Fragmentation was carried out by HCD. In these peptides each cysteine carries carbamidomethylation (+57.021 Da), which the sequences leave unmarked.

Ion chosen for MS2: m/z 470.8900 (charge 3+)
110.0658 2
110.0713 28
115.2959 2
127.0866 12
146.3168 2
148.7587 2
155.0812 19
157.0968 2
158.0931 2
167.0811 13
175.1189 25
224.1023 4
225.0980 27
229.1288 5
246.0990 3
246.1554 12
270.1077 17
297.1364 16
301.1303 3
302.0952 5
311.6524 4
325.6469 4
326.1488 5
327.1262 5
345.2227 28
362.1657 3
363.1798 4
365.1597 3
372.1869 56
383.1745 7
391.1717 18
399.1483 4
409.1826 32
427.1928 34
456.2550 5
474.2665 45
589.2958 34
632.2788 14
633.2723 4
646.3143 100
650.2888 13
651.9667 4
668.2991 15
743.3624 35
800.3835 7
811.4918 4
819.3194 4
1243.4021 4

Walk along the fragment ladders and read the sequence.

The neutral mass is 1409.648 Da for the 3+ precursor at m/z 470.8900.

The y series is read from the C-terminus and starts from water plus a proton (19.018):
y1 175.1189: +156.1011 = R
y2 246.1554: +71.0365 = A
y3 345.2227: +99.0673 = V
y4 474.2665: +129.0438 = E
y5 589.2958: +115.0293 = D
y6 646.3143: +57.0185 = G
y7 743.3624: +97.0481 = P
y8 800.3835: +57.0211 = G
Delta mass, final y ion to intact peptide (MH+): 610.27 = a gap of unknown composition

For the b series, read from the N-terminus and start from a proton (1.007):
b2 225.0980: +224.0907 = a gap (could be H + S, in either order)
b3 326.1488: +101.0508 = T
b4 427.1928: +101.0440 = T
b 668.2991: +241.1063 = a gap of unknown composition

From b 427.1928, y 800.3835 and the neutral mass: 184.09 = a gap (could be P + S, in either order)

These steps get as far as {224.0907}TT{184.09}GPGDEVAR, leaving the gaps open.

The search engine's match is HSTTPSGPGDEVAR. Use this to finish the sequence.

The gap of 224.0907 is HS, calculated 224.091.
The gap of 184.09 is PS, calculated 184.085.
The whole peptide comes to 1409.654 Da, against 1409.648 measured.

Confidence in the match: confident
Peak labels:
- y6, 646.31
- y7(2+), 372.19
- y4, 474.27
- y7, 743.36
- y5, 589.30
- b4, 427.19
- b4-H2O, 409.18
- y3, 345.22
- Imm-H, 110.07
- b2, 225.10
- y1, 175.12
- int. GP, 155.08
- int. PGD, 270.11
- b6-H2O(2+), 297.14
- b7, 668.30
- b7-H2O, 650.29
- int. GP-CO, 127.09
- y2, 246.16
- y8, 800.38
- y2-NH3, 229.13
- int. GDE, 302.10
- y4-H2O, 456.26
- b3, 326.15
- y7-H2O(2+), 363.18
- b7-H2O(2+), 325.65
- int. PGDE, 399.15
- y1-NH3, 158.09